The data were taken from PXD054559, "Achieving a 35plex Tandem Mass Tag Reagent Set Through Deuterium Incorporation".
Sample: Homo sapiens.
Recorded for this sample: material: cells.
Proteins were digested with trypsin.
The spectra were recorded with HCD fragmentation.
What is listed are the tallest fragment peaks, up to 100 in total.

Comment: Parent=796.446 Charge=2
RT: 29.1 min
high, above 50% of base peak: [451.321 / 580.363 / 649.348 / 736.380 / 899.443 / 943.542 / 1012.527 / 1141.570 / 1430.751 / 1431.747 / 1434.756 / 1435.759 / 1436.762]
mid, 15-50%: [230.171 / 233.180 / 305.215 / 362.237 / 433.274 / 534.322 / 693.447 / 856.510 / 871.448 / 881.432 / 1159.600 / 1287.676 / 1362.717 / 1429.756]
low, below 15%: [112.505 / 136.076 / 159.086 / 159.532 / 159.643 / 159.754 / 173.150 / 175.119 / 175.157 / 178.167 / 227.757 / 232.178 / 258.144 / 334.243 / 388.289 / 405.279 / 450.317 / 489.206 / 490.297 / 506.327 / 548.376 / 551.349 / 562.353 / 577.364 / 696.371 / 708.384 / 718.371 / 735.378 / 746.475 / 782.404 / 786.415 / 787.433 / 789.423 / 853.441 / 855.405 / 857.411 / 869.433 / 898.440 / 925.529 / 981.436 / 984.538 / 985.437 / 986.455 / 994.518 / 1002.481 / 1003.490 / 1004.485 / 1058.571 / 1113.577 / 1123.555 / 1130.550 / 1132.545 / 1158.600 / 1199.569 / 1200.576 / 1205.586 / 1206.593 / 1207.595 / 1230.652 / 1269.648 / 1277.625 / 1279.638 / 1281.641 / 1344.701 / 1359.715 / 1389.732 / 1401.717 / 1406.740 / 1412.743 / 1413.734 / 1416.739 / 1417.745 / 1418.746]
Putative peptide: (tmtpro)-GATDSYIEK(tmtpro) (99%)
Calculated monoisotopic mass: 1590.8750 Da | Share of listed intensity explained: 58% | Bond coverage: 8 of 8 | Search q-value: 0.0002 | Species: Homo sapiens
Annotated peaks:
  136.08 imm Y
  305.22 whole tag
  334.24 a1
  362.24 b1
  405.28 a2
  433.27 b2
  451.32 y1
  506.33 a3
  534.32 b3
  562.35 y2-18
  580.36 y2
  649.35 b4
  693.45 y3
  708.38 a5
  718.37 b5-18
  736.38 b5
  787.43 prec-18(2+)
  856.51 y4
  871.45 a6
  881.43 b6-18
  899.44 b6
  925.53 y5-18
  943.54 y5
  984.54 a7
  994.52 b7-18
  1012.53 b7
  1058.57 y6
  1113.58 a8
  1123.56 b8-18
  1141.57 b8
  1230.65 y8